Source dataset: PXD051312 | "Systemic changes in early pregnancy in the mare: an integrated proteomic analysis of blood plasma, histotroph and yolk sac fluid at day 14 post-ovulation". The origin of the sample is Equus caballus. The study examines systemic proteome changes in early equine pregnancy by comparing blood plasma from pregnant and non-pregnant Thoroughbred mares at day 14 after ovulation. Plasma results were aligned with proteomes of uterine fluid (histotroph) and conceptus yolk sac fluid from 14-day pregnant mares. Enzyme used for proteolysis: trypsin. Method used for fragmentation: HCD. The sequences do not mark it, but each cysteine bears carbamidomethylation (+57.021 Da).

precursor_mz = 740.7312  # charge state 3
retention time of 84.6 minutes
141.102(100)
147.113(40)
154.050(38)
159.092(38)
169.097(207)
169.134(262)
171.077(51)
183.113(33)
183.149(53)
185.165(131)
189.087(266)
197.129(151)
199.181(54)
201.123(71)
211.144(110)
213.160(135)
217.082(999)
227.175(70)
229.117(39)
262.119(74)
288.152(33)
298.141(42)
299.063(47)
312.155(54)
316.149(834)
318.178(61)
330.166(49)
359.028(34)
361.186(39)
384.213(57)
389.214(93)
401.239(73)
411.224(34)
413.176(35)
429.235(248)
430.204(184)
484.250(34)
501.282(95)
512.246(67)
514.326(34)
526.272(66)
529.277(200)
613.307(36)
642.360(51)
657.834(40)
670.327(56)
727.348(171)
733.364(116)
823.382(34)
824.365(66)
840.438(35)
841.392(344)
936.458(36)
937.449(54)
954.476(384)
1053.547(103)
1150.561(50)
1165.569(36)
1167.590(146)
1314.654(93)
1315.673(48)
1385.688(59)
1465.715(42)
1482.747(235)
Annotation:
* 147.11 = y_1 +K
* 318.18 = y_3 +GN
* 389.21 = y_4 +A
* 526.27 = y_5 +H
* 613.31 = y_6 +S
* 670.33 = y_7 +G
* 727.35 = y_8 +G
* 841.39 = y_9 +N
* 954.48 = y_10 +I
* 1053.55 = y_11 +V
* 1167.59 = y_12 +N
* 1314.65 = y_13 +F
* 657.83 = y_13^2
* 1385.69 = y_14 +A
* 1482.75 = y_15 +P
* 217.08 = b_2 +SE
* 316.15 = b_3 +V
* 429.24 = b_4 +I
* 823.38 = y_9-H2O
* 824.37 = y_9-NH3
* 936.46 = y_10-H2O
* 937.45 = y_10-NH3
* 1150.56 = y_12-NH3
* 1465.72 = y_15-NH3
* 733.36 = y_15-NH3^2
* 298.14 = b_3-H2O
* 411.22 = b_4-H2O
* 189.09 = a_2
* 288.15 = a_3
* 401.24 = a_4
* 141.10 = PA-CO internal
* 169.10 = PA internal
* 169.13 = PV-CO internal
* 183.15 = LP-CO internal
* 185.17 = VI-CO internal
* 197.13 = PV internal
* 199.18 = IL-CO internal
* 201.12 = EV-CO internal
* 211.14 = LP internal
* 213.16 = VI internal
* 227.18 = IL internal
* 229.12 = EV internal
* 262.12 = FN internal
* 361.19 = FNV internal
* 529.28 = PAFNV internal
* 642.36 = PAFNVI internal
Candidate sequences: {"SEVILPVPAFNVINGGSHAGNK": "99%"}
PTMs: none | Chemical formula: C99H158N28O30 | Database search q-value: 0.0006 | Precursor neutral mass: 2219.172 Da | Specificity: one end was not made by the enzyme | Residues whose order the peaks leave open: S1-E2, L5-V7, G20-N21